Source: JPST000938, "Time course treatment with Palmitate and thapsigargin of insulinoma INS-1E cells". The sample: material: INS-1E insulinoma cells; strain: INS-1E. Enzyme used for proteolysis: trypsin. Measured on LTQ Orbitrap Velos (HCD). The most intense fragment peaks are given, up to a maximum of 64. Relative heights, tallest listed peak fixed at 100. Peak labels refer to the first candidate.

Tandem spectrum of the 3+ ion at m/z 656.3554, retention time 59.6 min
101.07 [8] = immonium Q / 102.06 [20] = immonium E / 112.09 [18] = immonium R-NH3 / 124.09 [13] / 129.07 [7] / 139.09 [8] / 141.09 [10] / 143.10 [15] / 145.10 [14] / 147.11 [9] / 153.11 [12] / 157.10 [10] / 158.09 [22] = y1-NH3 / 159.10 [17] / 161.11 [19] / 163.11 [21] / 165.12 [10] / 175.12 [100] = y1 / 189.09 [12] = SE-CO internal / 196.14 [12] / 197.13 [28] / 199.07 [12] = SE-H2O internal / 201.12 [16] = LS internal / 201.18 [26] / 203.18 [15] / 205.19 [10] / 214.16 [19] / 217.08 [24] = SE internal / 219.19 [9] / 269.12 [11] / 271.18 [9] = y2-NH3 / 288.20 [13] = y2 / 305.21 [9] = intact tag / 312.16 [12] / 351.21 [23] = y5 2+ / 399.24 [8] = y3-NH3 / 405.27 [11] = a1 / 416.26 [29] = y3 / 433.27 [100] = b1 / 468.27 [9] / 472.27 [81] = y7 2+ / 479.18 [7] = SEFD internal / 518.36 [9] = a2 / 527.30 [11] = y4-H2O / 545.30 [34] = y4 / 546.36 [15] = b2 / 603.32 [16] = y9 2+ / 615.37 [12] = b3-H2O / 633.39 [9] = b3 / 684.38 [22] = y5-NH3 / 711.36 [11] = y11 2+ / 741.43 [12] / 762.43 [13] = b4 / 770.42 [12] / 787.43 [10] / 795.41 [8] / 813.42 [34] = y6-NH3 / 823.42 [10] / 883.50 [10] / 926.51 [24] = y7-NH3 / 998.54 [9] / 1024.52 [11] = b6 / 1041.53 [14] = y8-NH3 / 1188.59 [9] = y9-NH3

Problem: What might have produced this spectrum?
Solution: (itraq8)-QLSEFDIEREQLR (prob. 0.99)

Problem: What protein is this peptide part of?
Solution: CTTNBP2 N-terminal like (Cttnbp2nl, A0ABK0LXY2, Rattus norvegicus), residues 276 to 288.

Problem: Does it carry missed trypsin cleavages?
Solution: Missed after R9; count 1.